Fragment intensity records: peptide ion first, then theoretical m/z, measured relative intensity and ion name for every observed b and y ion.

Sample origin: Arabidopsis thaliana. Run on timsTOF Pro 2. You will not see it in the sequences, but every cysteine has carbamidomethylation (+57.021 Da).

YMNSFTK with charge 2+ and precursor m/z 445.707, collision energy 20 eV
[248.160] 8 <y2>
[295.111] 12 <b2>
[395.229] 6 <y3>
[409.154] 3 <b3>
[482.261] 19 <y4>
[496.186] 1 <b4>
[596.304] 100 <y5>
[643.254] 3 <b5>
[727.344] 77 <y6>
[744.302] 4 <b6>

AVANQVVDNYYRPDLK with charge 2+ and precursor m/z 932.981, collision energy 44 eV
[356.193] 87 <b4>
[472.277] 51 <y4>
[484.251] 100 <b5>
[583.320] 58 <b6>
[628.378] 64 <y5>
[682.388] 50 <b7>
[791.441] 84 <y6>
[797.415] 55 <b8>
[954.504] 39 <y7>
[1068.547] 45 <y8>
[1183.574] 39 <y9>
[1282.643] 87 <y10>
[1381.711] 24 <y11>

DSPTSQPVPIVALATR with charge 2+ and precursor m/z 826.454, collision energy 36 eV
[401.167] 100 <b4>
[488.199] 93 <b5>
[616.257] 81 <b6>
[630.393] 78 <y6>
[713.310] 37 <b7>
[812.378] 69 <b8>
[840.530] 54 <y8>
[939.599] 62 <y9>
[1036.651] 89 <y10>
[1164.710] 52 <y11>